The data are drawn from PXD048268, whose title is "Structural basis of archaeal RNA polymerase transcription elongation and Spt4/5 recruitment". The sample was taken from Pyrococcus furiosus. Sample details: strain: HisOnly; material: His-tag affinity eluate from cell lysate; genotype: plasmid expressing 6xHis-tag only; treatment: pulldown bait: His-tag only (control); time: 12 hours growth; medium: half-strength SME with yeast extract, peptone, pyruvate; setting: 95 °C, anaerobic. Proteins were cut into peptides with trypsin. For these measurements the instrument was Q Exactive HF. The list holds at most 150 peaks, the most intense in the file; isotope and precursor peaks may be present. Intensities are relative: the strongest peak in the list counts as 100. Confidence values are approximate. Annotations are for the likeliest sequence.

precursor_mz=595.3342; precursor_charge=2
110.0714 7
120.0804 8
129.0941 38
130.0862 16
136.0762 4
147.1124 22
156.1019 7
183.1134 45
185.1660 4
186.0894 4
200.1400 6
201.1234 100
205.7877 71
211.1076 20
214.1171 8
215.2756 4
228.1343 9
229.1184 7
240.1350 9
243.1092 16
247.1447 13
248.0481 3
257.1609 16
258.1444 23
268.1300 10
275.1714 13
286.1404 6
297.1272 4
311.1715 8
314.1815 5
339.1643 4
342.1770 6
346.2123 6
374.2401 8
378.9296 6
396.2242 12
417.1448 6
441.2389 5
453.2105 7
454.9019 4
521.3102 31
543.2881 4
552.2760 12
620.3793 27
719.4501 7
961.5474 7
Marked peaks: 147.11 y1 | 275.17 y2 | 374.24 y3 | 521.31 y4 | 620.38 y5 | 719.45 y6 | 961.55 y9 | 229.12 b2 | 286.14 b3 | 130.09 y1-NH3 | 257.16 y2-H2O | 211.11 b2-H2O | 268.13 b3-H2O | 339.16 b4-H2O | 453.21 b5-H2O | 552.28 b6-H2O | 201.12 a2 | 258.14 a3 | 186.09 AN internal | 200.14 VQ-CO internal | 214.12 NV internal | 228.13 VQ internal | 243.11 GAN internal | 247.14 VF internal | 342.18 VGAN internal | 346.21 VVF internal | 120.08 immonium F
Leading candidate: EVGANVVFVQK (99%)
Chemical formula: C54H88N14O16
Matched intensity: 63%
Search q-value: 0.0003
Taxon: Pyrococcus furiosus
Precursor neutral mass: 1188.654 Da
Order not fixed by the main ion series: E1-V2, A4-N5